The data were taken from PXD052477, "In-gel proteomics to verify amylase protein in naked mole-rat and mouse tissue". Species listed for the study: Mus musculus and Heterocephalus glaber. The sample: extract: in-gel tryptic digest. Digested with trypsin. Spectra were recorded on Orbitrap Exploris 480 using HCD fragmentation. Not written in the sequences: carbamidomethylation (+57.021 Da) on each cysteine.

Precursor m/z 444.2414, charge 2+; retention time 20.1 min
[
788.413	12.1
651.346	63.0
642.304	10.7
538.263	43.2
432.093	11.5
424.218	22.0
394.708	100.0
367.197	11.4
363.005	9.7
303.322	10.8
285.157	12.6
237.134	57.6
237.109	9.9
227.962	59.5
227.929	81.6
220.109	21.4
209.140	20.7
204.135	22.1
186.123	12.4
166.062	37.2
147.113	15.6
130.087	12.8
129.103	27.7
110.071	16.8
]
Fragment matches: 110.071 -> H immonium | 129.103 -> y1-H2O | 130.087 -> y1-NH3 | 147.113 -> y1 | 186.123 -> y2-H2O | 204.135 -> y2 | 209.140 -> a2 | 237.134 -> b2 | 285.157 -> ING internal | 367.197 -> y3 | 394.708 -> y7(2+) | 424.218 -> y4 | 538.263 -> y5 | 651.346 -> y6 | 788.413 -> y7
Proposed peptide: VHINGYGK, 0.99
Elemental formula: C40H62N12O11 | Theoretical neutral mass: 886.4661 Da | Mass error: +2.4 ppm | Explained intensity: 64% | Bond coverage: 7 of 7 | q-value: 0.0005 | Protein: Dihydrolipoyl dehydrogenase (DLD, G5C2C6) | Species: Heterocephalus glaber | Termini: one end was not made by the enzyme | Order not fixed by the main ion series: none